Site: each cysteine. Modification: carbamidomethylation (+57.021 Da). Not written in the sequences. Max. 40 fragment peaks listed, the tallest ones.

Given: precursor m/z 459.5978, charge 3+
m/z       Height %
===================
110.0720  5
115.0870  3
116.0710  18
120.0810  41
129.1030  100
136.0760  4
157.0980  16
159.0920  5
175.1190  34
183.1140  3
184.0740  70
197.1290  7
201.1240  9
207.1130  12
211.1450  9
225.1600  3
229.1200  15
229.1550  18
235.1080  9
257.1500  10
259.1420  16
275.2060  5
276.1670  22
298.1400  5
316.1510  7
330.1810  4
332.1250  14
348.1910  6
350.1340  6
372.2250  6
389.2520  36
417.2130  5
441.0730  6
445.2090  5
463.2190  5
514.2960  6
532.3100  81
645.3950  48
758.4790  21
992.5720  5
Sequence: GVLDSFLIE(+14.02)ITR
Estimated probability: 90%
Calculated mass: 1375.7711 Da; Error: +0.3 ppm; Matched intensity: 79%; Backbone bonds with an ion: 8 of 11; Protein: 6-phosphogluconate dehydrogenase, decarboxylating (ppm-2, Q7SFZ4); Location: 227-238
Fragment ions: 129.1030 is a_2+ | 532.3100 is y_4+ | 645.3950 is y_5+ | 120.0810 is Imm-F | 389.2520 is y_3+ | 175.1190 is y_1+ | 276.1670 is y_2+ | 758.4790 is y_6+ | 229.1550 is IE(+14.02)-CO internal | 157.0980 is b_2+ | 259.1420 is y_2-NH3+ | 229.1200 is LD internal | 332.1250 is DSF-H2O internal | 207.1130 is SF-CO internal | 257.1500 is IE(+14.02) internal | 235.1080 is SF internal | 201.1240 is LD-CO internal | 316.1510 is LDS internal | 372.2250 is y_3-NH3+ | 350.1340 is DSF internal | 348.1910 is SFL internal | 514.2960 is y_4-H2O+ | 298.1400 is LDS-H2O internal | 992.5720 is y_8+ | 463.2190 is LDSF internal | 330.1810 is SFL-H2O internal

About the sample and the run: The biological source of the sample is Neurospora crassa. Sample conditions: strain: FGSC 2489; genotype: wild type; medium: Vogel's salts, pre-grown on 2% sucrose; treatment: cellobiose; dose: 0.5%; time: 2 minute. Cleavage enzyme: trypsin. Recorded on Q Exactive.